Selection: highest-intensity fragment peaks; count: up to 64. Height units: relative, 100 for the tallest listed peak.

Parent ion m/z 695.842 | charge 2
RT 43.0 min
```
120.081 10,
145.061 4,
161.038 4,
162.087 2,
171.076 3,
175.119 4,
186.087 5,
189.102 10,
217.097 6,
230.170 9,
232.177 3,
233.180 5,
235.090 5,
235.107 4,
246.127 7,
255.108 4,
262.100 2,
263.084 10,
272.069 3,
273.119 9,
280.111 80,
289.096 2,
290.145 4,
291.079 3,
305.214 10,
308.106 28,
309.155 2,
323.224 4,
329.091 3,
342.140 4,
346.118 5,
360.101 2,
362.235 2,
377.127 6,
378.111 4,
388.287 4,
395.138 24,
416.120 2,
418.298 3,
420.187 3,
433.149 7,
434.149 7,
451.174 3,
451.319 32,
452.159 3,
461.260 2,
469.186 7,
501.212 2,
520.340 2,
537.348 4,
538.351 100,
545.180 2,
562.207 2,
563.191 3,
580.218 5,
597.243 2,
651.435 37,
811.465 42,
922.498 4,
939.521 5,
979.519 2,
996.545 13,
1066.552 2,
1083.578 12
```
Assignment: C(cam)FSGQC(cam)ISK(tmtpro)
Chance of being right: 0.99
Modified residues: carbamidomethylation on C1, carbamidomethylation on C6 and a TMTpro tag on K9
Chemical formula: C52[13C]7H96N14[15N]2O18S2
Monoisotopic mass: 1389.6705 Da
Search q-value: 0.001
Residues the ladder does not order: C1-F2
Labelled peaks: 120.081 = imm. F | 145.061 = int(SG) | 186.087 = int(GQ) | 217.097 = int(FS-H2O) | 235.107 = int(FS) | 255.108 = int(SGQ-H2O) | 273.119 = int(SGQ) | 280.111 = a2 | 289.096 = int(QC(cam)) | 305.214 = cleaved tag | 308.106 = b2 | 346.118 = int(GQC(cam)) | 377.127 = b3-H2O | 395.138 = b3 | 420.187 = int(FSGQ) | 433.149 = int(SGQC(cam)) | 434.149 = b4-H2O | 451.319 = y1 | 452.159 = b4 | 461.260 = y5-H2O²⁺ | 520.340 = y2-H2O | 538.351 = y2 | 562.207 = b5-H2O | 563.191 = b5-NH3 | 580.218 = b5 | 651.435 = y3 | 811.465 = y4 | 922.498 = y5-NH3 | 939.521 = y5 | 979.519 = y6-NH3 | 996.545 = y6 | 1066.552 = y7-NH3 | 1083.578 = y7

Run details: The sample originates from Homo sapiens. The protease here was trypsin. Measured on Orbitrap Exploris 480 (HCD).